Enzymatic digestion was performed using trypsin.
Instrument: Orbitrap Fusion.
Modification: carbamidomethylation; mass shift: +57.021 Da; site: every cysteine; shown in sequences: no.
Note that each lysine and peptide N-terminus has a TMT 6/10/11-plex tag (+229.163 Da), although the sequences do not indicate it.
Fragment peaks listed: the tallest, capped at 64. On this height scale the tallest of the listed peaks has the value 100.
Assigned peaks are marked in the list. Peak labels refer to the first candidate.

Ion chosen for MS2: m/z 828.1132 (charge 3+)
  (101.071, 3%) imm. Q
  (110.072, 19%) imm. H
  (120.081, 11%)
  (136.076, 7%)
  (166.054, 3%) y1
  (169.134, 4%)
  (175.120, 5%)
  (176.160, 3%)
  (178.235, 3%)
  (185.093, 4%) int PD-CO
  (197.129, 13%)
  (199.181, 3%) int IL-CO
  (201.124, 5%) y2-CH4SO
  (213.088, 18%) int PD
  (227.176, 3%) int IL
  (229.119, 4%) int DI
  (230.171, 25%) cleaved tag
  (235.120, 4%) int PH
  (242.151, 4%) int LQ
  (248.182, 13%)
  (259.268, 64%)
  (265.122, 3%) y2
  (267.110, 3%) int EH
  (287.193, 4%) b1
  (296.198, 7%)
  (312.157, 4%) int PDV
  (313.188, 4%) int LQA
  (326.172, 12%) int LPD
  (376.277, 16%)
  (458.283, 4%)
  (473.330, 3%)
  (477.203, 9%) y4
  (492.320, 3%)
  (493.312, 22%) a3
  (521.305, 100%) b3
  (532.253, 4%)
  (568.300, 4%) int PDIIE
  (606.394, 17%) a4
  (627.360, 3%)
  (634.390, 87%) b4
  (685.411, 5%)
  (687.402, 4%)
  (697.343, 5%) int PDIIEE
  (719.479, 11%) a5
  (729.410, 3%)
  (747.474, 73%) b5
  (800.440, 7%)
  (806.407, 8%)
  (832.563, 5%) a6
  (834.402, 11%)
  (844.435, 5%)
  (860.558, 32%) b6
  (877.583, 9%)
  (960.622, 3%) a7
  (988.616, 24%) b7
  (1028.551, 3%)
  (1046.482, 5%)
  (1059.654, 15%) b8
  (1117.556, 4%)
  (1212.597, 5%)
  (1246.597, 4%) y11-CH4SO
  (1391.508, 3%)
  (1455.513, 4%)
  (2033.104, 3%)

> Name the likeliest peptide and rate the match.
GPHILLQALPDIIEEHPDVM(ox)
Probability: 99%
Runners-up: none close

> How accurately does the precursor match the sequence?
That is an error of +1.5 ppm, since the calculated m/z is 828.1120.

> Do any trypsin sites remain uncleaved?
None.